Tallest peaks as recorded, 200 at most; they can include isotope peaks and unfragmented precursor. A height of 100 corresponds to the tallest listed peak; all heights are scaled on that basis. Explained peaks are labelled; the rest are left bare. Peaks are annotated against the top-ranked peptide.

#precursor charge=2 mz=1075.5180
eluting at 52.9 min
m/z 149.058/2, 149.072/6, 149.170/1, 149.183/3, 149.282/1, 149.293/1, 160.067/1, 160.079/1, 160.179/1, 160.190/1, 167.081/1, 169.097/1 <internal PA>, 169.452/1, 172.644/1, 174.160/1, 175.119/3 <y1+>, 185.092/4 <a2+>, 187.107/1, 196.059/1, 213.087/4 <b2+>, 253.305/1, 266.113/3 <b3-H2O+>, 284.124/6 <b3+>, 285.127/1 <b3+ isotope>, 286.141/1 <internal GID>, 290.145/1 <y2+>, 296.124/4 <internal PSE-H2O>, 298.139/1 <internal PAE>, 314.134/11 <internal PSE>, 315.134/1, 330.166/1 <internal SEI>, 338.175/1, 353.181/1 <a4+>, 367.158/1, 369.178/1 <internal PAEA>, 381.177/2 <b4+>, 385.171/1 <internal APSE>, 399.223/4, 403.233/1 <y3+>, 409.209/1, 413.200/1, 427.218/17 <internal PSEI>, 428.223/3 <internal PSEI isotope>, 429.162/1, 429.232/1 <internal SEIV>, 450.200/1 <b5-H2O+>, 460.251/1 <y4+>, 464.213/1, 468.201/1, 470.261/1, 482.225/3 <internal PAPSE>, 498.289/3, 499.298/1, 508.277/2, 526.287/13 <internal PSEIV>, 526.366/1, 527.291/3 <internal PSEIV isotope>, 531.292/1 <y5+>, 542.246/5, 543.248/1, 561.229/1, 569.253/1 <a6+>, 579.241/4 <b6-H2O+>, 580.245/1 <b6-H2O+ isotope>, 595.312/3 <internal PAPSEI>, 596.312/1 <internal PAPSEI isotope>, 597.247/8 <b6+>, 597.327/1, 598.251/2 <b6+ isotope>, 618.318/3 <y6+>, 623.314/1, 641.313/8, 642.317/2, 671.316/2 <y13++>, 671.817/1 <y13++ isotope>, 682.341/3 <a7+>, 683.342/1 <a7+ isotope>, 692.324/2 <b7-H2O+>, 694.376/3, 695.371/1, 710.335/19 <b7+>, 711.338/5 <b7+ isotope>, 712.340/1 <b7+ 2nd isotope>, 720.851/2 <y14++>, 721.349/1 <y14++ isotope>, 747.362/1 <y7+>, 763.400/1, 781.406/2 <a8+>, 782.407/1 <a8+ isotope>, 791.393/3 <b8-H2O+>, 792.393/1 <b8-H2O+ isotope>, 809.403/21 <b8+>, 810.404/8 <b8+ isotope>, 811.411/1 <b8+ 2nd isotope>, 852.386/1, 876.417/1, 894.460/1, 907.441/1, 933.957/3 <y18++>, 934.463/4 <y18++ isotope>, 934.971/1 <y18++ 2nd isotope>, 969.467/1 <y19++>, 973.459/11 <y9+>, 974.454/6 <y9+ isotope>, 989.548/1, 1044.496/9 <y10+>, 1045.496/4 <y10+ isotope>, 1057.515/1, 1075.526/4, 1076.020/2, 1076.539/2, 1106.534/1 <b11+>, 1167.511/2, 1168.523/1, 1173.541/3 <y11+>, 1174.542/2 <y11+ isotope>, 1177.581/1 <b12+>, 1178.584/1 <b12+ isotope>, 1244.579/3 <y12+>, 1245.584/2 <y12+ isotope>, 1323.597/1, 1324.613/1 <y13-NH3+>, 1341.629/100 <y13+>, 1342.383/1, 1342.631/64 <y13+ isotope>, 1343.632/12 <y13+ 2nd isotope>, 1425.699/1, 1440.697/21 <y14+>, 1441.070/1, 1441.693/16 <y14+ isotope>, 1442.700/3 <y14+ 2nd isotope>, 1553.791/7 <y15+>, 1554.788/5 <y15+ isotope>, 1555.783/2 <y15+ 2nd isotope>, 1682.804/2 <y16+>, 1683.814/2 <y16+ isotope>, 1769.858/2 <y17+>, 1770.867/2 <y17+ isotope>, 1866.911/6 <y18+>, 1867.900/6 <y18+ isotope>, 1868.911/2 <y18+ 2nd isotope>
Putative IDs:
* DPAPSEIVPAEAPEESAGIDR	0.99
Modified residues: none; Calculated monoisotopic mass: 2149.0175 Da; Matched intensity: 87%; Cleavages seen: 18 of 20; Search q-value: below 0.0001; Protein: Aldehyde dehydrogenase (NAD(+)) (Pden_3898, A1B8X0); Location: 487-507; Organism: Paracoccus denitrificans; Neutral mass: 2149.021 Da; Order not fixed by the main ion series: D1-P2, P13-E14

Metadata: The biological material was derived from Paracoccus denitrificans SD1. Sample details: material: cells. Protease used: trypsin. Instrument: Orbitrap Exploris 480; fragmentation: HCD.